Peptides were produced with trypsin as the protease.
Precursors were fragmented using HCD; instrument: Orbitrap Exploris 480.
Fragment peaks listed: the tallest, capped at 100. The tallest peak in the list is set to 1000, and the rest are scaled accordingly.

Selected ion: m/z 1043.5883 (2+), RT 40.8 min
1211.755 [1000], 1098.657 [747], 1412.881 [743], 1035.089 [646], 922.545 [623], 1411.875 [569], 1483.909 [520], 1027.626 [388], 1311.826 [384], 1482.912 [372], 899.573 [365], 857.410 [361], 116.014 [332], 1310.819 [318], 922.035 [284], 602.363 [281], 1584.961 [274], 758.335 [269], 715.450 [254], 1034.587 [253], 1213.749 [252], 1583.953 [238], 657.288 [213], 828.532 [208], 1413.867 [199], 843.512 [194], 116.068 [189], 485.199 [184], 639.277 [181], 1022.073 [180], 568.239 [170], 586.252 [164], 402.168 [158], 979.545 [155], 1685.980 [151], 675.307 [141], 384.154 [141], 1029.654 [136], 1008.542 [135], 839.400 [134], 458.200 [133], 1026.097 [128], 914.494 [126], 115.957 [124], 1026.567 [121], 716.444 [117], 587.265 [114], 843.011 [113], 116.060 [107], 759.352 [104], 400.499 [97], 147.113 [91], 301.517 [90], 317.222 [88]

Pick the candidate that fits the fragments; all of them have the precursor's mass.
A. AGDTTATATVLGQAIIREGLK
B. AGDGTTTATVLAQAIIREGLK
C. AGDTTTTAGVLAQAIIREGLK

AGDGTTTATVLAQAIIREGLK, option B. Matching b and y ions: 9 for A, 18 for B and 12 for C.

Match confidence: 99%
Assigned peaks: {"y1": 147.113, "y3": 317.222, "b5-H2O": 384.154, "b5": 402.168, "b6-H2O": 485.199, "b7-H2O": 586.252, "y5": 602.363, "b8-H2O": 657.288, "b8": 675.307, "y6": 715.450, "b9-H2O": 758.335, "y7": 828.532, "y16(2+)": 843.011, "y16(2+) M+1": 843.512, "b10-H2O": 857.410, "y8": 899.573, "y18(2+)": 922.035, "y18(2+) M+1": 922.545, "y19(2+)": 979.545, "y9": 1027.626, "precursor-H2O(2+)": 1034.587, "y10": 1098.657, "y11": 1211.755, "y12": 1310.819, "y12 M+1": 1311.826, "y13": 1411.875, "y13 M+1": 1412.881, "y14": 1482.912, "y14 M+1": 1483.909, "y15": 1583.953, "y15 M+1": 1584.961}